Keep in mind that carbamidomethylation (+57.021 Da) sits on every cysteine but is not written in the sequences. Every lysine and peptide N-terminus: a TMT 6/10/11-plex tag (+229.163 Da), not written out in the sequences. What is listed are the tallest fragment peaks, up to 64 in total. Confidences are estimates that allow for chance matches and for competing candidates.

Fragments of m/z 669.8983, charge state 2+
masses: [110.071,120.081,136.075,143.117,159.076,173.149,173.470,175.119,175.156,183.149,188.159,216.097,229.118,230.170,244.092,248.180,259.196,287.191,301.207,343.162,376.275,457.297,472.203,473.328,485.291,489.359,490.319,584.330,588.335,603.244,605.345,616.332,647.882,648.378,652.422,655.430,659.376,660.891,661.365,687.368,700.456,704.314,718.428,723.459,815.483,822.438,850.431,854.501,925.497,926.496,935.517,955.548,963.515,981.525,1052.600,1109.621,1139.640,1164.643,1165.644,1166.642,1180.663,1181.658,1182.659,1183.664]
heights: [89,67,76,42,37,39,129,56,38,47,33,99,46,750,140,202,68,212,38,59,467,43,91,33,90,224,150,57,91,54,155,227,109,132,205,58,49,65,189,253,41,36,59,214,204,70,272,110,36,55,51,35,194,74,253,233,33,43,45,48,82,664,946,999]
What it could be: {"GPTMAYLK": 0.99}
Modified residues: only the fixed ones
Monoisotopic mass: 1337.7783 Da
Error: +2.8 ppm
Bonds covered: 7 of 7
Protein: lytic cellulose monooxygenase (C4-dehydrogenating) (CTHT_0068920, G0SH69)
Residues: 101-108
Observed mass: 1337.782 Da
Peak labels:
ion	m/z
y1	376.275
y2	489.359
y3	652.422
y4	723.459
y5	854.501
y6	955.548
y7	1052.600
b1	287.191
b3	485.291
b4	616.332
b5	687.368
b6	850.431
b7	963.515
a1	259.196
a3	457.297
a4	588.335
a5	659.376
a6	822.438
a7	935.517
precursor-H2O++	660.891
Y immonium	136.075
whole tag	230.170

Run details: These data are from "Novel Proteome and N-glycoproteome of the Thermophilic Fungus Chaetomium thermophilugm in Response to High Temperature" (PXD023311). The sample was sourced from Thermochaetoides thermophila. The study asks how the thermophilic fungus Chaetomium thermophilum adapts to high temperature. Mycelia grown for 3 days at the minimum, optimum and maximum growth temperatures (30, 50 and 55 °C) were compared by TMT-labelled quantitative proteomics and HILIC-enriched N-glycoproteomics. Conditions of this sample: strain: CGMCC 3.17990; material: mycelium; medium: CCM medium; time: 3 days growth; temperature: 30, 50 and 55 °C mixed in one TMT set; fraction: 4. The digestion used trypsin. Spectra were acquired by HCD fragmentation; the instrument was Q Exactive Plus.